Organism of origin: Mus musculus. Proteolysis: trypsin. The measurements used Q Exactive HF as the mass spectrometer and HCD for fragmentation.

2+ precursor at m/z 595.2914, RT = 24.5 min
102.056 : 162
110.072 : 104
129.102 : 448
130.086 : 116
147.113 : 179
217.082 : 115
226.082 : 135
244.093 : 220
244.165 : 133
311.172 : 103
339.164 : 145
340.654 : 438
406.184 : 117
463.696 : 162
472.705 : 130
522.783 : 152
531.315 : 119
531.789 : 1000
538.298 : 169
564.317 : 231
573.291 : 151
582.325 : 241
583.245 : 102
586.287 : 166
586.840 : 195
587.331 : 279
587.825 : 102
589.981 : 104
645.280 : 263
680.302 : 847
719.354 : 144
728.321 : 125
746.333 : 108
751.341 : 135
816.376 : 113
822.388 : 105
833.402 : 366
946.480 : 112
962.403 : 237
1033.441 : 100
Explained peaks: 147.113 is y1 +K | 719.354 is y6 | 833.402 is y7 +N | 946.480 is y8 +I | 244.093 is b2 +EN | 129.102 is y1-18 | 130.086 is y1-17 | 816.376 is y7-17 | 226.082 is b2-18 | 339.164 is b3-18 | 102.056 is a1 | 586.287 is precursor-18^2
Ranking: {"ENINSQEVEK": "90%"}
Chemical formula: C48H80N14O21
Calculated monoisotopic mass: 1188.5622 Da
Mass error: +5.0 ppm
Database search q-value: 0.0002